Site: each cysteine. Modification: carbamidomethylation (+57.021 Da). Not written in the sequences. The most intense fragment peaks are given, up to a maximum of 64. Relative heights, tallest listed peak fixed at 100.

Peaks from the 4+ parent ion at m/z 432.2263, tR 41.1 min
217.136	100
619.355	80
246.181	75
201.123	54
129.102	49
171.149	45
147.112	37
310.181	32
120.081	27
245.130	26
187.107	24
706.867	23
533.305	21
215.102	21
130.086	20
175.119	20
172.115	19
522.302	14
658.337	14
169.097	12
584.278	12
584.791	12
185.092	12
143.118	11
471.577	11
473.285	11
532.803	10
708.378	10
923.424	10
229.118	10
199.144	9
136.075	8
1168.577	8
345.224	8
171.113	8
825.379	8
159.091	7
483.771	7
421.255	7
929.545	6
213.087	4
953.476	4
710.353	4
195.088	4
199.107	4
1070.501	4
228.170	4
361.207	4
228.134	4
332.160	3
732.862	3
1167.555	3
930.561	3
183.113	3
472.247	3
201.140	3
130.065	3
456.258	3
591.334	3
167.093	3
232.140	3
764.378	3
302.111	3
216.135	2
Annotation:
147.112  y1
246.181  y2
361.207  y3
710.353  y5
825.379  y6
953.476  y7
658.337  y10(2+)
706.867  y11(2+)
471.577  y11(3+)
764.378  y12(2+)
199.144  b2
129.102  y1-18
130.086  y1-17
228.170  y2-18
171.149  a2
332.160  PFS internal
120.081  imm. F
136.075  imm. Y
159.091  imm. W
Sequence: VVDPFSKKDWYDVK [0.99]
Formula: C82H120N18O23 | Theoretical neutral mass: 1724.8774 Da | Error: -0.7 ppm | Intensity explained: 36% | Cleavages seen: 9 of 13 | Organism: Homo sapiens | Observed mass: 1724.876 Da

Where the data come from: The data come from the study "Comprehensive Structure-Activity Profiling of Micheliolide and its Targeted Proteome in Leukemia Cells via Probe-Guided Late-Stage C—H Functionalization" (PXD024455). The sample was prepared from Homo sapiens. The sample: strain: M9-ENL1; material: cell lysate; extract: neutravidin pull-down with biotinylated micheliolide probe. For digestion, trypsin was used. Fragmentation: HCD; instrument: Q Exactive Plus.